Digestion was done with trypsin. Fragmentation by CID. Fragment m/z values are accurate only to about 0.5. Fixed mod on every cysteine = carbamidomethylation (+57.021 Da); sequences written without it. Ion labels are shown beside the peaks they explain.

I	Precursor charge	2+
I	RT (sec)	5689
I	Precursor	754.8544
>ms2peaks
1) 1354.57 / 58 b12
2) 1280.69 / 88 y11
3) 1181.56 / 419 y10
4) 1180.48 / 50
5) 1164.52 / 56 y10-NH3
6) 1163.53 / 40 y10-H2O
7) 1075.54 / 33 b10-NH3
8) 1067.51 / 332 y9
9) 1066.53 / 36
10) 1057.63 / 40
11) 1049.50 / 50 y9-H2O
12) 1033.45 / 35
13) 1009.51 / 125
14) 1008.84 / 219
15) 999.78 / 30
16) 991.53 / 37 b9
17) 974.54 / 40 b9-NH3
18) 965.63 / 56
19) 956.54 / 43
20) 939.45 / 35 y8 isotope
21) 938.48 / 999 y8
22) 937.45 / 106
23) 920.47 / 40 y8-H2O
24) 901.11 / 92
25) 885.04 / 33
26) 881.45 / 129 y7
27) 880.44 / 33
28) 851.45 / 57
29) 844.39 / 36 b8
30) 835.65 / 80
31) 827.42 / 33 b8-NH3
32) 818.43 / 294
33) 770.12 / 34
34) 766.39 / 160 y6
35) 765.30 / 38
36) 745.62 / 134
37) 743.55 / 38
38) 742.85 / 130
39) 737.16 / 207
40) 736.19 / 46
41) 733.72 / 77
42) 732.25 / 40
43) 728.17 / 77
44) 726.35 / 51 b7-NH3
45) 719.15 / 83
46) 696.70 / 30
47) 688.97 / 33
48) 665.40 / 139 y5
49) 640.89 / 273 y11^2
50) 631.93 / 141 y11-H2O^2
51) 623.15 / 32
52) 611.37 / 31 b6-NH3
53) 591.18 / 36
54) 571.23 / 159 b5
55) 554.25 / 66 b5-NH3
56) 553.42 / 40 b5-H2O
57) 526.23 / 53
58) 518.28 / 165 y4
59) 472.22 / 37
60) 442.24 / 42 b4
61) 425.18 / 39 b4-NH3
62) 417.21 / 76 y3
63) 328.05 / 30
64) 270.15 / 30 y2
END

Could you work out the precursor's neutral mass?
1507.694 Da, found by subtracting 1.00728 from the m/z and multiplying the difference by 2.

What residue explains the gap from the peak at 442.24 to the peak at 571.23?
The interval measures 128.99 and matches glutamate (E), residue mass 129.04.

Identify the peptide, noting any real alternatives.
LDVNEGDTFTFDK[Label:13C(6)15N(2)]
Est. probability: 99%

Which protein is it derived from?
Large ribosomal subunit protein bL21 (rplU, A6QHI9), residues 25 to 37.

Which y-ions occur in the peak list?
y2, y3, y4, y5, y6, y7, y8, y9, y10 and y11.

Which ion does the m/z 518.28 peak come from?
The peak at m/z 518.28 is the ion y4, which here means the last 4 residues (TFDK), charge 1+.